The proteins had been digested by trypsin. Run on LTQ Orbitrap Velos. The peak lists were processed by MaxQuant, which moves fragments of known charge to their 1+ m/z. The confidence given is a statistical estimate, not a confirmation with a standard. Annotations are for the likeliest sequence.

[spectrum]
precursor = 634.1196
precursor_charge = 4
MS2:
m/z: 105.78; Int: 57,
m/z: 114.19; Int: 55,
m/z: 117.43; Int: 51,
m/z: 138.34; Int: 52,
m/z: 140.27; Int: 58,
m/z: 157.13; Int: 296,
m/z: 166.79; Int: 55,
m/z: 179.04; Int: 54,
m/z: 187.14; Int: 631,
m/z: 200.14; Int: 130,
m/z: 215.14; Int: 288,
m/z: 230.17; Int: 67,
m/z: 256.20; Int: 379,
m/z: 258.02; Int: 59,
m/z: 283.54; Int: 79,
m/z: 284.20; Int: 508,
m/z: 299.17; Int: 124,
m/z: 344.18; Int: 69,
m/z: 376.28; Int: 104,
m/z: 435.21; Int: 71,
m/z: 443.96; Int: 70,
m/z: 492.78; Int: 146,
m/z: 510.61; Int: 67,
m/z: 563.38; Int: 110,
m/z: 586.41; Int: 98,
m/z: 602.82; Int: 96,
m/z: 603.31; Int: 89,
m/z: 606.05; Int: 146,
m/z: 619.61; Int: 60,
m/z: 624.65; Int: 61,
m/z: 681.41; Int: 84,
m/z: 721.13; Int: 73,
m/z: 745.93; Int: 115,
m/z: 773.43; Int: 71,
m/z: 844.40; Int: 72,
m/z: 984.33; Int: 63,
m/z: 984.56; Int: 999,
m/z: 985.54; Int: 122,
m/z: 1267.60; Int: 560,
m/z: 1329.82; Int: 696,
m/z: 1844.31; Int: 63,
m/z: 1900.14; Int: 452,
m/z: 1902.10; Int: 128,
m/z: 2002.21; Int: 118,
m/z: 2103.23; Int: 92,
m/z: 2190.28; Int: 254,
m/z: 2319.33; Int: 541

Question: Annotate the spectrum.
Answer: 376.28 (y(1) +K(+229.16)), 1329.82 (y(7)), 606.05 (y(9) 3+ +EK(+229.16)), 2002.21 (y(10) +W), 2103.23 (y(11) +T), 2190.28 (y(12) +S), 2319.33 (y(13) +E), 215.14 (b(2) +TL), 344.18 (b(3) +E), 602.82 (b(8) 2+), 187.14 (a(2)), 230.17 (whole tag)

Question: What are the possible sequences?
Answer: TLESTWEK(+229.16)PQELK(+229.16)EK(+229.16) (0.95)

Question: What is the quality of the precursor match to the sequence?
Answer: Calculated m/z: 634.1175; error: +3.4 ppm.